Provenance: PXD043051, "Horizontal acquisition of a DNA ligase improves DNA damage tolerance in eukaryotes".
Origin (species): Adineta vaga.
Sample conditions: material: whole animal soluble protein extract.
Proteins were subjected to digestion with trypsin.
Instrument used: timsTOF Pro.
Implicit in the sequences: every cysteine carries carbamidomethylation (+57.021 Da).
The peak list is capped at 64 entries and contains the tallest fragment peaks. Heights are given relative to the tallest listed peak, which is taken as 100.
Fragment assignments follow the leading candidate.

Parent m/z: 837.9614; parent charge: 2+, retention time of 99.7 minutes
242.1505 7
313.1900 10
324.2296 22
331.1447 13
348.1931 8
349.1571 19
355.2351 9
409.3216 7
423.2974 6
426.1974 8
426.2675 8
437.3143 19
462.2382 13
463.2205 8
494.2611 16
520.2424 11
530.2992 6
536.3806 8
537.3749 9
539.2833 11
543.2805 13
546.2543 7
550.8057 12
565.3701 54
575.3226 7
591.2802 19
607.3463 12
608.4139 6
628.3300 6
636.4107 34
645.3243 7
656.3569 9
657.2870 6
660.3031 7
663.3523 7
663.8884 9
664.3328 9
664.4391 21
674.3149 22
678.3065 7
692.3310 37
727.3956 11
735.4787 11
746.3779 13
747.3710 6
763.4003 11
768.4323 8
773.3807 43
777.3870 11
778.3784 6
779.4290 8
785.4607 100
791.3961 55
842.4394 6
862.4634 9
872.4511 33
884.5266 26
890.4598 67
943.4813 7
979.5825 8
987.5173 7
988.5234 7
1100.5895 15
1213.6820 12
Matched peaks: 242.15 int. LQ; 313.19 int. LQA; 324.23 int. PIL; 331.14 y3-H2O; 348.19 b3; 349.16 y3; 355.24 int. LLQ; 423.30 int. VPIL; 437.31 int. PILL; 462.24 y4; 463.22 b4; 520.24 int. YLDQ; 565.37 int. PILLQ; 575.32 y5; 591.28 b5; 636.41 int. PILLQA; 664.33 a6; 674.31 b6-H2O; 692.33 b6; 763.40 a7; 768.43 y7-NH3; 773.38 b7-H2O; 785.46 y7; 791.40 b7; 862.46 a8; 872.45 b8-H2O; 884.53 y8; 890.46 b8; 987.52 b9; 988.52 b9 iso1; 1100.59 b10; 1213.68 b11
Call: AYLDQTVVPILLQAM 0.99
Calculated mass: 1673.9062 Da; Error: +1.2 ppm; Matched intensity: 71%; Termini: one end was not made by the enzyme; Order not shown by the fragments: A1-L3, Q13-M15